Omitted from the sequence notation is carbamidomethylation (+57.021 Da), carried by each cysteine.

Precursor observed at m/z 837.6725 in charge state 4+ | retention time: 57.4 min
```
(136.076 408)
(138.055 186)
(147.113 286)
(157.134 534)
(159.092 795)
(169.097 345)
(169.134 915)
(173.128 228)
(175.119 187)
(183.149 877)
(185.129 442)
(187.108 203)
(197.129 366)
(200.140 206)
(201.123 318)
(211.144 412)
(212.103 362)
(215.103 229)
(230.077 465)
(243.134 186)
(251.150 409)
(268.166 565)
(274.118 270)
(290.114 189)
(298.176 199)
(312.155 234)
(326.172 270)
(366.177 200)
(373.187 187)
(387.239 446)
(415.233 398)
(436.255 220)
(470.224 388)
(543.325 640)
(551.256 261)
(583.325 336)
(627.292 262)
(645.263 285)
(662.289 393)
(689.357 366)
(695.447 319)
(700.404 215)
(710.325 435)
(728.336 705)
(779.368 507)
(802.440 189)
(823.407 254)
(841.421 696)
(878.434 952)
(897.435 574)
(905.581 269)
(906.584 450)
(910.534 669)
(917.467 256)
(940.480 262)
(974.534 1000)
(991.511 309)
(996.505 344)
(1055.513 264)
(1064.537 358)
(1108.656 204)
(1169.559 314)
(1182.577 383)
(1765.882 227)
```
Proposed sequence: HLDFNTLVDNISVDPVTGDLWVGCHPNGKK
Confidence: good, 90%
Modified residues: only the fixed ones
Molecular formula: C148H227N41O46S
Precursor error: +6.1 ppm
Explained intensity: 31%
Backbone bonds with an ion: 13 of 29
Protein match: Paraoxonase (PON1, F7DTV1)
Location: 294-323
Observed mass: 3346.661 Da
Stretches of unproven order: H1-L2, F4-N5, I11-L20, G23-H25, P26-K29
Marked peaks:
```
(136.076 408) "?"
(138.055 186) "?"
(147.113 286) "y(1)"
(157.134 534) "?"
(159.092 795) "Imm-W"
(169.097 345) "?"
(169.134 915) "?"
(173.128 228) "?"
(175.119 187) "?"
(183.149 877) "?"
(185.129 442) "?"
(187.108 203) "?"
(197.129 366) "?"
(200.140 206) "?"
(201.123 318) "?"
(211.144 412) "?"
(212.103 362) "?"
(215.103 229) "?"
(230.077 465) "?"
(243.134 186) "?"
(251.150 409) "b(2)"
(268.166 565) "?"
(274.118 270) "?"
(290.114 189) "?"
(298.176 199) "internal PVT"
(312.155 234) "internal VDP"
(326.172 270) "?"
(366.177 200) "b(3)"
(373.187 187) "?"
(387.239 446) "?"
(415.233 398) "?"
(436.255 220) "?"
(470.224 388) "internal PVTGD"
(543.325 640) "y(5)"
(551.256 261) "?"
(583.325 336) "?"
(627.292 262) "b(5)"
(645.263 285) "?"
(662.289 393) "?"
(689.357 366) "?"
(695.447 319) "?"
(700.404 215) "?"
(710.325 435) "b(6)-H2O"
(728.336 705) "b(6)"
(779.368 507) "?"
(802.440 189) "?"
(823.407 254) "b(7)-H2O"
(841.421 696) "b(7)"
(878.434 952) "?"
(897.435 574) "y(8)"
(905.581 269) "?"
(906.584 450) "?"
(910.534 669) "?"
(917.467 256) "?"
(940.480 262) "b(8)"
(974.534 1000) "?"
(991.511 309) "?"
(996.505 344) "y(9)"
(1055.513 264) "b(9)"
(1064.537 358) "?"
(1108.656 204) "?"
(1169.559 314) "b(10)"
(1182.577 383) "y(10)"
(1765.882 227) "?"
```

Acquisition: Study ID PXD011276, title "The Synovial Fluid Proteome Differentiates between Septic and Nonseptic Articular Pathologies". Species of origin: Equus caballus. The sample: material: synovial fluid; health: osteoarthritis; extract: ProteoMiner low-abundance protein enrichment, on-bead tryptic digest. Protease for the digest: trypsin. Analysis was carried out on Q Exactive.